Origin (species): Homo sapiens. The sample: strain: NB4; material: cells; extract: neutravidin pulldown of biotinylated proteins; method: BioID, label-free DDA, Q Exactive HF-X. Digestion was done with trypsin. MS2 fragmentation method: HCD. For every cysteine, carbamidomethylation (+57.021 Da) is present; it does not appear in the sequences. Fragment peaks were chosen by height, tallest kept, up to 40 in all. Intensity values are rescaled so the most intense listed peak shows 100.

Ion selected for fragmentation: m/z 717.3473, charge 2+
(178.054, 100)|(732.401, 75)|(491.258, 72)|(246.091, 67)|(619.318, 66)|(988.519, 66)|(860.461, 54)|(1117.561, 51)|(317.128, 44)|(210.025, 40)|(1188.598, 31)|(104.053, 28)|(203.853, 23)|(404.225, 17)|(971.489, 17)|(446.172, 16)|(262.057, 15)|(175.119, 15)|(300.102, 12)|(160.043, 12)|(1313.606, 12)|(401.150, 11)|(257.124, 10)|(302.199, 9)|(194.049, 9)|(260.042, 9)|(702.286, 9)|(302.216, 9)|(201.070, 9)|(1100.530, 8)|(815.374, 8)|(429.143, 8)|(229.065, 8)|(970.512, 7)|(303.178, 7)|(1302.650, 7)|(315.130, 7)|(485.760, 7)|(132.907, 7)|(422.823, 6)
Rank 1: MNAEQQLQSTQR (0.99)
Formula: C56H96N20O22S | Monoisotopic mass: 1432.6729 Da | Matched intensity: 73% | From protein: TRAF3-interacting JNK-activating modulator (TRAF3IP3, Q9Y228) | Organism: Homo sapiens
Labelled peaks:
- y6, 732.40
- y4, 491.26
- b2, 246.09
- y5, 619.32
- y8, 988.52
- y7, 860.46
- y9, 1117.56
- b3, 317.13
- y10, 1188.60
- imm M, 104.05
- y3, 404.23
- y8-NH3, 971.49
- b4, 446.17
- y1, 175.12
- b3-NH3, 300.10
- int(QQ), 257.12
- b6, 702.29
- y9-NH3, 1100.53
- b7, 815.37
- b4-NH3, 429.14
- b2-NH3, 229.07
- y8-H2O, 970.51
- y2, 303.18
- y11, 1302.65
- int(NAE), 315.13
- y8-H2O 2+, 485.76